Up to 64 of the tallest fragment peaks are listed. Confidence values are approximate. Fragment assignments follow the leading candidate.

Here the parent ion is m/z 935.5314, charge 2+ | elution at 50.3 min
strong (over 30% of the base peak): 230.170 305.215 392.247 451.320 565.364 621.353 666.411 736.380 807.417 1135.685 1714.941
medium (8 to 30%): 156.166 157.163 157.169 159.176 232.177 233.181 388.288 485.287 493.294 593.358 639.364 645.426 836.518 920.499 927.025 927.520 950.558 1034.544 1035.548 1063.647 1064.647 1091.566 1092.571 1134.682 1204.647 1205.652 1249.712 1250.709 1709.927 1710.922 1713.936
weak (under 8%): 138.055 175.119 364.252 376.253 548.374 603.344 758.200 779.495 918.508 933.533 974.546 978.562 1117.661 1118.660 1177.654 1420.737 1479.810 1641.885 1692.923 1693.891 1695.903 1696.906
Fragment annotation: y1 +K[TMTpro] (451.32) | y2 +N (565.36) | y3 +T (666.41) | y4 +I (779.50) | y5 +G (836.52) | y6 +N (950.56) | y7 +I (1063.65) | y8 +A (1134.68) | y9 +D (1249.71) | b1 +[TMTpro]-S (392.25) | b2 +T (493.29) | b3 +Q (621.35) | b4 +D (736.38) | b5 +A (807.42) | b6 +I (920.50) | b7 +N (1034.54) | b8 +G (1091.57) | b9 +I (1204.65) | y6-NH3 (933.53) | y8-NH3 (1117.66) | b3-H2O (603.34) | a1 (364.25) | a3 (593.36) | p-NH3++ (927.03) | intact tag (305.22) | p-NH3++ isotope (927.52) | b7 isotope (1035.55) | y7 isotope (1064.65) | b8 isotope (1092.57) | y8-NH3 isotope (1118.66) | b9 isotope (1205.65)
Candidates:
- [TMTpro]-STQDAINGITNK[TMTpro] 0.99
Elemental formula: C67[13C]14H138N18[15N]4O27; Calculated mass: 1869.0453 Da; Mass error: +1.6 ppm; Intensity explained: 61%; Cleavages seen: 11 of 11; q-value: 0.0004; From protein: Hemagglutinin (HA, A0A5P8U2E7); Position in protein: 383-394; Order not fixed by the main ion series: none

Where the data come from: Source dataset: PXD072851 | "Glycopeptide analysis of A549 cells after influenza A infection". Conditions of this sample: organism: Homo sapiens; influenza A virus; strain: A549; material: cells; fraction: F13. Enzyme used for proteolysis: trypsin. The method of fragmentation was HCD.